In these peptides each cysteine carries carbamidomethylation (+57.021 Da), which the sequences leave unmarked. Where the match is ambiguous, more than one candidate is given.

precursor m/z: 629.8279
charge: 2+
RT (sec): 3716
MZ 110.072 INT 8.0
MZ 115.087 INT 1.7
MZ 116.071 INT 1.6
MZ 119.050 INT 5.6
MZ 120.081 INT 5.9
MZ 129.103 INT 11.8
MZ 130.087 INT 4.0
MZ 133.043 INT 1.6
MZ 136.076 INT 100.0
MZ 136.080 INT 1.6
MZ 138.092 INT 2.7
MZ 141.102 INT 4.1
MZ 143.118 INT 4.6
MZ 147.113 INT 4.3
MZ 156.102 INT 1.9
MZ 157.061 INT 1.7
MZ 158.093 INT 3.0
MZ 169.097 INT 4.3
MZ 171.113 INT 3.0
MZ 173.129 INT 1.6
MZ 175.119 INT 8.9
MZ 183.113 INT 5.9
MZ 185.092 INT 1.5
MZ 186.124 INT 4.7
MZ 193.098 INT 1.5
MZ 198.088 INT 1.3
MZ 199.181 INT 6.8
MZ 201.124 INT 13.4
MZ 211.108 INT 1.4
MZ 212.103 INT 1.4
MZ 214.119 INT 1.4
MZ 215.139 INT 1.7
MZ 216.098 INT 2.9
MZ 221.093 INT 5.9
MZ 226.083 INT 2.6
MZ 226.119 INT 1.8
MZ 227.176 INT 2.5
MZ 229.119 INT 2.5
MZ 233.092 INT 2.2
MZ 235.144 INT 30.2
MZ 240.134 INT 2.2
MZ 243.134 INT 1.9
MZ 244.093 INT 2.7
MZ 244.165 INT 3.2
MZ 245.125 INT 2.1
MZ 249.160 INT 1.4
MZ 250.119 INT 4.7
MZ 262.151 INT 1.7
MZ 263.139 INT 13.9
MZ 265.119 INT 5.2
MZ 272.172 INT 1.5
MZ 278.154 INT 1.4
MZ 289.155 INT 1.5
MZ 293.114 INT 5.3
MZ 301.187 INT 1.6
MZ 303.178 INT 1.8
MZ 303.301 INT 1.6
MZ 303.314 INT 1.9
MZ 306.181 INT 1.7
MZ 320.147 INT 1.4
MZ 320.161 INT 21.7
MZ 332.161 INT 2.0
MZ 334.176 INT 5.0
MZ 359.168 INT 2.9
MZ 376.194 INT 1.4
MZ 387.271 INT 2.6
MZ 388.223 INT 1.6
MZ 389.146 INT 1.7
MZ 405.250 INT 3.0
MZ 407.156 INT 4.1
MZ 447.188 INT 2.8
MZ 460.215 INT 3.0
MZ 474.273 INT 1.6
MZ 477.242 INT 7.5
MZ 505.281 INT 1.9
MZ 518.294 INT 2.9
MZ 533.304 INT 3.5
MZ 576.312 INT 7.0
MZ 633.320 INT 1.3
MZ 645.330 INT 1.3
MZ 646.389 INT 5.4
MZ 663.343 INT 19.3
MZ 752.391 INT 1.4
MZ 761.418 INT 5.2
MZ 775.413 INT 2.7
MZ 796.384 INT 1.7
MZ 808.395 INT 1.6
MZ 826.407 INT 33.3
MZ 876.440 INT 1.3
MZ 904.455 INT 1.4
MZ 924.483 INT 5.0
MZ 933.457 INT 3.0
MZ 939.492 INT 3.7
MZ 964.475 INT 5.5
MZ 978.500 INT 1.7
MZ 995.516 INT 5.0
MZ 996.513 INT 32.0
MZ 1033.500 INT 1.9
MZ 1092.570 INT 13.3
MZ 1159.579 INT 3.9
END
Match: VYGLYSVTNSR, probability 0.99
Modifications: none | Mass error: +4.7 ppm | Share of listed intensity explained: 61% | Backbone bonds with an ion: 10 of 10 | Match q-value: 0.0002 | From protein: Tyrosine-protein phosphatase non-receptor type 6 (Ptpn6, P29351) | Neutral mass: 1257.641 Da
Fragment ions: 136.08 = imm Y, 826.41 = y7, 996.51 = y9, 235.14 = a2, 320.16 = b3, 663.34 = y6, 263.14 = b2, 201.12 = int VT, 175.12 = y1, 477.24 = y4, 576.31 = y5, 183.11 = int VT-H2O, 221.09 = int YG, 334.18 = int YGL, 143.12 = int GL-CO, 1159.58 = y10, 939.49 = y8, 171.11 = int GL, 158.09 = y1-NH3, 460.22 = y4-NH3, 216.10 = int TN, 359.17 = y3-NH3, 978.50 = y9-H2O, 262.15 = y2, 808.40 = y7-H2O, 173.13 = int VT-CO, 193.10 = int YG-CO, 376.19 = y3, 645.33 = y6-H2O, 198.09 = int TN-H2O

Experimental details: Source organism: Mus musculus. Recorded for this sample: strain: C57BL/6J; material: isolated lung alveolar type 2 cells; genotype: Sftpc I73T knock-in with Emc3 deletion in AT2 cells (I73T/CreERT;Emc3 flox/flox). Digestion: trypsin. Instrument: Q Exactive HF; fragmentation: HCD.